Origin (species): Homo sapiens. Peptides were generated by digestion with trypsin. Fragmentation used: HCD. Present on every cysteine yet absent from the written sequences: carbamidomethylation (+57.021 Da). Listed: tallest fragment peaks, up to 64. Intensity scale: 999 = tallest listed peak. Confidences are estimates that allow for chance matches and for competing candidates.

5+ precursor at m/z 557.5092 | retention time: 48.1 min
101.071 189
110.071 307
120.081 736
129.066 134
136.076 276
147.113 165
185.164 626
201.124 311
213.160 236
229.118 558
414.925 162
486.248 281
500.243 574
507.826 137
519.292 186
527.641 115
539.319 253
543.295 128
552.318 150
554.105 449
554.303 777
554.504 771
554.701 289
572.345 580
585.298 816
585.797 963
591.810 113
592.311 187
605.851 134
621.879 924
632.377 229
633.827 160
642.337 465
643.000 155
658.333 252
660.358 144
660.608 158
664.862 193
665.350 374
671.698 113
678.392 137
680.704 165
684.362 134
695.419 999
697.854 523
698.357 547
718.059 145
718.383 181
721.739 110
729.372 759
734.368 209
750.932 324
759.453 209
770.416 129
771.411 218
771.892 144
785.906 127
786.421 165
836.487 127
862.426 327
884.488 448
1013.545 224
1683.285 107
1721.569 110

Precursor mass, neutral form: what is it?
In daltons, 2782.510, from (m/z − 1.00728) × 5.

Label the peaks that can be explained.
  147.113 y1
  519.292 y4
  632.377 y5
  507.826 y8++
  572.345 y9++
  621.879 y10++
  414.925 y10+++
  695.419 y11++
  759.453 y12++
  836.487 y14++
  734.368 b5
  862.426 b6
  500.243 b7++
  585.298 b9++
  633.827 b10++
  697.854 b11++
  718.059 b17+++
  750.932 y12-NH3++
  554.105 parent-NH3^5
  201.124 int(VE-CO)
  229.118 int(VE)
  101.071 immonium Q
  110.071 immonium H
  120.081 immonium F
  136.076 immonium Y
  554.303 parent-NH3^5 iso1
  554.504 parent-NH3^5 iso2
  554.701 parent-NH3^5 iso3
  585.797 b9++ iso1
  698.357 b11++ iso1

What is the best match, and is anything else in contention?
YRWVEQHLGPQFVERIILTRDK
Assignment confidence: very strong, 99%
Runners-up: none found

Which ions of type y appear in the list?
y1, y4, y5, y8, y9, y10, y11, y12 and y14.